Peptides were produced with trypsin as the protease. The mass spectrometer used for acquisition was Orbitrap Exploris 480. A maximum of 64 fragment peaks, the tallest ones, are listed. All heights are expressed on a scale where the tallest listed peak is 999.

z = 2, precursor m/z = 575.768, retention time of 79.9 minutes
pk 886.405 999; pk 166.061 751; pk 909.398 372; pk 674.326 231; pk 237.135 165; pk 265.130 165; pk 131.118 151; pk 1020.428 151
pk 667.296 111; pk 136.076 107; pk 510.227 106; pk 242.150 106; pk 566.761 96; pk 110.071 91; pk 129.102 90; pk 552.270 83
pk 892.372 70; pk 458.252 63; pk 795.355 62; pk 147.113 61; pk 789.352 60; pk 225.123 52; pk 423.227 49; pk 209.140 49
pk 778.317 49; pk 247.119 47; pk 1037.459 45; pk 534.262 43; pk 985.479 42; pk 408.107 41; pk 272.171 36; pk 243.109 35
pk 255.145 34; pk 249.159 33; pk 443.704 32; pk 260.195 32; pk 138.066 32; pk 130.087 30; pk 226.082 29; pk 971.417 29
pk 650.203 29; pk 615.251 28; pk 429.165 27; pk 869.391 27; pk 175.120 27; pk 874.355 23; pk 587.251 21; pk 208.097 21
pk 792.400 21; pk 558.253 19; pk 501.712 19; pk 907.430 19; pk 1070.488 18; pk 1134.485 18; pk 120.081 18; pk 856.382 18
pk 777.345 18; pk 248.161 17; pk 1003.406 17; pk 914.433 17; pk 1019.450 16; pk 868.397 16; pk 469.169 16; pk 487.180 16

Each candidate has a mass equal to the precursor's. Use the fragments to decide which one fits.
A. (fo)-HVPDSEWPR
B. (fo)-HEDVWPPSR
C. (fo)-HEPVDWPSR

Answer: A

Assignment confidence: probable
Peak assignments: 110.071 [H immonium]; 138.066 [a_1]; 166.061 [b_1]; 175.120 [y_1]; 237.135 [a_2]; 247.119 [b_2-H2O]; 255.145 [y_2-NH3]; 265.130 [b_2]; 272.171 [y_2]; 429.165 [int. PDSE]; 443.704 [y_7^2]; 458.252 [y_3]; 566.761 [p-H2O^2]; 674.326 [y_5]; 789.352 [y_6]; 868.397 [y_7-H2O]; 886.405 [y_7]; 985.479 [y_8]